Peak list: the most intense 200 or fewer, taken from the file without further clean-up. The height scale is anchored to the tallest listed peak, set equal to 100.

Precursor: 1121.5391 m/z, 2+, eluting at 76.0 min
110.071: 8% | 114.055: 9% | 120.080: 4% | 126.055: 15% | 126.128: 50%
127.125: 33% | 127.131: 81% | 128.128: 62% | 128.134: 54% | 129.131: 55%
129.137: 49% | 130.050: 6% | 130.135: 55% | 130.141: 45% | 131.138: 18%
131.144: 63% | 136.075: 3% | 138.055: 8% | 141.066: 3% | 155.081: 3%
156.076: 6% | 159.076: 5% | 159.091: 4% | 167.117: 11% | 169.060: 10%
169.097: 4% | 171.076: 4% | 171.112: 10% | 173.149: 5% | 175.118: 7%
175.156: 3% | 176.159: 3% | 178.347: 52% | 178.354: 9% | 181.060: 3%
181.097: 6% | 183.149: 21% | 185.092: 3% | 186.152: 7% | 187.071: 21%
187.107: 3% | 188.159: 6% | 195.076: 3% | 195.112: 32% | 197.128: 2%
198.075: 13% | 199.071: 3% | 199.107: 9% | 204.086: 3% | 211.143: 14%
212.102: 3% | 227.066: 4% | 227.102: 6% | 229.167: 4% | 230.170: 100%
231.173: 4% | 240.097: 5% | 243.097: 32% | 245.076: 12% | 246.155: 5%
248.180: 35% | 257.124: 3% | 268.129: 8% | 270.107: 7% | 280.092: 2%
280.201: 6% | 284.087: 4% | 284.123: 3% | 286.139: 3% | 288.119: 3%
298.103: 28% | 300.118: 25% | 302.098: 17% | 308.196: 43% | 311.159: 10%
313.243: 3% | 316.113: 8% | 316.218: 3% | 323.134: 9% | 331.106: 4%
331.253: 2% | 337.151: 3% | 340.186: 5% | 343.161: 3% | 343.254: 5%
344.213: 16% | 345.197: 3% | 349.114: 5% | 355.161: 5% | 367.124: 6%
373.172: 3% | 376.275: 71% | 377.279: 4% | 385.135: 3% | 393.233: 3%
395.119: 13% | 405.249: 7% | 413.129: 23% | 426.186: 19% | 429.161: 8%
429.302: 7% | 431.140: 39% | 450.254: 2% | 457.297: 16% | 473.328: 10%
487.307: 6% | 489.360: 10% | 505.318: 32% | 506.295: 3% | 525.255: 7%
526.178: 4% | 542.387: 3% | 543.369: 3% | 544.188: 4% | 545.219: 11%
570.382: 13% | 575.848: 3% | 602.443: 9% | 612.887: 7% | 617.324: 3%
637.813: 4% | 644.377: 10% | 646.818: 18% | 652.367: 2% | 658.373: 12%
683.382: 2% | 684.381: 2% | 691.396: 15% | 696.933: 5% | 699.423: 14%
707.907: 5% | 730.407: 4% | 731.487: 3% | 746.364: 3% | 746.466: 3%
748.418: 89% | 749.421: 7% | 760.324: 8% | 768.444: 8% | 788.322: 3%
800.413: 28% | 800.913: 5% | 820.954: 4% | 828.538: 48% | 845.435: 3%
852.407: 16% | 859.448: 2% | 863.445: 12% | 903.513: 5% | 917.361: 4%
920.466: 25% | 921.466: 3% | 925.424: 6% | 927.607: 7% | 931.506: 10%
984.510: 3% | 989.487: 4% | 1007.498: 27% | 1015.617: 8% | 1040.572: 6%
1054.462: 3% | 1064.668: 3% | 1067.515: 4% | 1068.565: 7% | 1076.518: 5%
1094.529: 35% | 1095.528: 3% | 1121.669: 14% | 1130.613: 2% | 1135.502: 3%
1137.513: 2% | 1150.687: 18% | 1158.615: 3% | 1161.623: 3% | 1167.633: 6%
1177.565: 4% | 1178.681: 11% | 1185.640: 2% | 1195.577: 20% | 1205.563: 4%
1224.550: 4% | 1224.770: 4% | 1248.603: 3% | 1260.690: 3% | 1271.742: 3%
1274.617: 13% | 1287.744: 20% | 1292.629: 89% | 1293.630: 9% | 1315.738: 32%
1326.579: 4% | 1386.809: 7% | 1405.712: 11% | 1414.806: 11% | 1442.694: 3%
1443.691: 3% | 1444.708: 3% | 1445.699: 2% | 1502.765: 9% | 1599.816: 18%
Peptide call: (ac)-AEGEDVPPLPTSSGDGWEK(tmt)
Confidence: 99%
Modifications: acetylation on the N-terminus and a TMT 6/10/11-plex tag on K19; Molecular formula: C95[13C]4H149N22[15N]O36; Monoisotopic mass: 2241.0640 Da; Mass error: -0.2 ppm; Matched intensity: 59%; Backbone bonds with an ion: 18 of 18; Protein: TBC1 domain family member 23 (TBC1D23, Q9NUY8); Protein's organism: Homo sapiens; Order not fixed by the main ion series: none
Fragment annotation: b1 (114.055), reporter ion (126.128), reporter ion (127.125), reporter ion (127.131), reporter ion (128.128), reporter ion (128.134), reporter ion (129.131), reporter ion (129.137), reporter ion (130.135), reporter ion (130.141), reporter ion (131.138), reporter ion (131.144), Imm-W (159.091), tag ion (230.170), tag ion isotope (231.173), b2 (243.097), internal PTS-H2O (268.129), internal GED-H2O (284.087), internal PTS (286.139), internal EGE-H2O (298.103), b3 (300.118), internal GED (302.098), internal PPL (308.196), internal EGE (316.113), internal PTSS (373.172), y1 (376.275), y1 isotope (377.279), internal PPLP (405.249), b4 (429.161), internal EGED (431.140), y2-H2O (487.307), y2 (505.318), internal PPLPT (506.295), b5-H2O (526.178), b5 (544.188), internal PTSSGD (545.219), y10-H2O^2 (637.813), y10^2 (646.818), y3 (691.396), y4-H2O (730.407), y4 (748.418), y4 isotope (749.421), y13^2 (800.413), y13^2 isotope (800.913), y5-H2O (845.435), y5 (863.445), y6 (920.466), y6 isotope (921.466), y7-H2O (989.487), y7 (1007.498), y8-H2O (1076.518), y8 (1094.529), y8 isotope (1095.528), y9-H2O (1177.565), y9 (1195.577), y10-H2O (1274.617), y10 (1292.629), y10 isotope (1293.630), y11 (1405.712), y12 (1502.765), y13 (1599.816)

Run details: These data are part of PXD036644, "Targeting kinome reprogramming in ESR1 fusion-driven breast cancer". Species in the dataset: Homo sapiens and Mus musculus. Sample conditions: material: patient-derived xenograft tumor; clinical group: ER-positive breast cancer; fraction: 05. The protein sample was treated with trypsin for digestion. Acquired on LTQ Orbitrap with HCD.